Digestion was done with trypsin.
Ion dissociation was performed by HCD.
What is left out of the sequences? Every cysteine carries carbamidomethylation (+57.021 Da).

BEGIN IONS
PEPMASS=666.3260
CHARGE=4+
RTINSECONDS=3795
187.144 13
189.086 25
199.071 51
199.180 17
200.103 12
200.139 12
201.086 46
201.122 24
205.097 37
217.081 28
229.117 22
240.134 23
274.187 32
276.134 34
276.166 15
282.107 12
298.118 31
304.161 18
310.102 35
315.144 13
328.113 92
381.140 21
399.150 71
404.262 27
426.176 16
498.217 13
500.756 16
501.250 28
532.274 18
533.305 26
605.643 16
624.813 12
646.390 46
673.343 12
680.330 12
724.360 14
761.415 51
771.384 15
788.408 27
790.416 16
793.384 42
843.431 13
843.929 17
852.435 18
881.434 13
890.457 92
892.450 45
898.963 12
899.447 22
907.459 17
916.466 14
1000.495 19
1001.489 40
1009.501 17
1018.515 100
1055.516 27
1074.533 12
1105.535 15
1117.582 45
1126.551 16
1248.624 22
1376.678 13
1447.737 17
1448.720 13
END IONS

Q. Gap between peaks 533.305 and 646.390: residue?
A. The gap amounts to 113.085; the matching residue is leucine or isoleucine (L/I) at residue mass 113.084.

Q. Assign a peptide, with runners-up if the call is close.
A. ESEAVEWQQKAQMVQEDLEKTR, very high, 99%

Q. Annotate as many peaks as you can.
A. a2 = 189.09; b2-H2O = 199.07; internal-AQ = 200.10; internal-KA = 200.14; internal-EA = 201.09; internal-VE-CO = 201.12; b2 = 217.08; internal-VE = 229.12; y2 = 276.17; internal-WQ = 315.14; b3-H2O = 328.11; b4-H2O = 399.15; y3 = 404.26; b5-H2O = 498.22; y8-H2O++ = 500.76; y8-NH3++ = 501.25; y4 = 533.31; y10++ = 624.81; y5 = 646.39; y16+++ = 673.34; y11-NH3++ = 680.33; y12++ = 724.36; y6 = 761.42; y13++ = 788.41; y14-H2O++ = 843.43; y14-NH3++ = 843.93; y14++ = 852.44; y7 = 890.46; y15-H2O++ = 907.46; y15++ = 916.47; y8-H2O = 1000.50; y8-NH3 = 1001.49; y16++ = 1009.50; y8 = 1018.52; y9 = 1117.58; y10 = 1248.62; y11 = 1376.68; y12 = 1447.74

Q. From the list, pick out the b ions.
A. b2.